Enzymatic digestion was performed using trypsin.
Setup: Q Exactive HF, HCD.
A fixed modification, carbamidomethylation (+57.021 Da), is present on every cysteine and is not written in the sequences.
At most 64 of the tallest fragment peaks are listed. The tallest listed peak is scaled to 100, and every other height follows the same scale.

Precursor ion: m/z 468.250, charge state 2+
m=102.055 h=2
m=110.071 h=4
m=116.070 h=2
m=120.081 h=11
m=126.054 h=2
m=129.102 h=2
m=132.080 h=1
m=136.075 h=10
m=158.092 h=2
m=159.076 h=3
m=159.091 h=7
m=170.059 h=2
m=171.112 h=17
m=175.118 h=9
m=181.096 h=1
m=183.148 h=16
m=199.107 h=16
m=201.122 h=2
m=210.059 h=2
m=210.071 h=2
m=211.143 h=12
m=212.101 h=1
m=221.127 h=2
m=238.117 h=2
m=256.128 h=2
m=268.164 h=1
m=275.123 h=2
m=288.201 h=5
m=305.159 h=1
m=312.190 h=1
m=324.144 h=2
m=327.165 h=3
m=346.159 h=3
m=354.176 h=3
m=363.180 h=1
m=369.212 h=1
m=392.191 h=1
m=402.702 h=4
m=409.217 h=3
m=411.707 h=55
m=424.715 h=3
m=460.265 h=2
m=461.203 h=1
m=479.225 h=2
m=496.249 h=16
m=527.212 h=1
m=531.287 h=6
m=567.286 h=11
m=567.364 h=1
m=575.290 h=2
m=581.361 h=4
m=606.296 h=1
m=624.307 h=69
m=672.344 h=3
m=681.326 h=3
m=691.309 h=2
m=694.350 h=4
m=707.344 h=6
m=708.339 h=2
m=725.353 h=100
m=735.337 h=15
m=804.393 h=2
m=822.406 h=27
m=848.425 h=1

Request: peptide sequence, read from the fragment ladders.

The precursor has m/z 468.250 and charge 2+, which gives a neutral mass of 934.485 Da.

Starting from water plus a proton (19.018), the y series reads from the C-terminus:
y1 175.118: +156.100 = R
y3 409.217: +234.099 = a gap that fits A + Y, or F + S, or H + P (order open)
y4 496.249: +87.032 = S
y5 567.286: +71.037 = A
y6 624.307: +57.021 = G
y7 725.353: +101.046 = T
y8 822.406: +97.053 = P
From the last y ion to the whole peptide (MH+): 113.09 = L/I

b ions, from the N-terminus, starting at a proton (1.007):
b2 211.143: +210.136 = a gap that fits L/I + P (order open)
b3 312.190: +101.047 = T
b4 369.212: +57.022 = G

Sequence with mass gaps: LPTGAS[gap 234.099]R. I and L are not distinguished.

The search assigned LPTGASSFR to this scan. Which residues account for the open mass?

SF weighs 234.100, for the gap of 234.099.
Peptide mass: 934.487 Da (calculated).

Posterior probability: 0.99
Fragment ions:
- y1, 175.118
- y3, 409.217
- y4, 496.249
- y5, 567.286
- y6, 624.307
- y7, 725.353
- y7++, 363.180
- y8, 822.406
- y8++, 411.707
- b2, 211.143
- b3, 312.190
- b4, 369.212
- y1-NH3, 158.092
- y2-NH3, 305.159
- y3-NH3, 392.191
- y4-NH3, 479.225
- y6-H2O, 606.296
- y7-H2O, 707.344
- y7-H2O++, 354.176
- y8-H2O, 804.393
- y8-H2O++, 402.702
- a2, 183.148
- internal TG, 159.076
- internal PT-CO, 171.112
- internal PT-H2O, 181.096
- internal PT, 199.107
- internal PTG-H2O, 238.117
- internal PTG, 256.128
- internal PTGA, 327.165
- immonium F, 120.081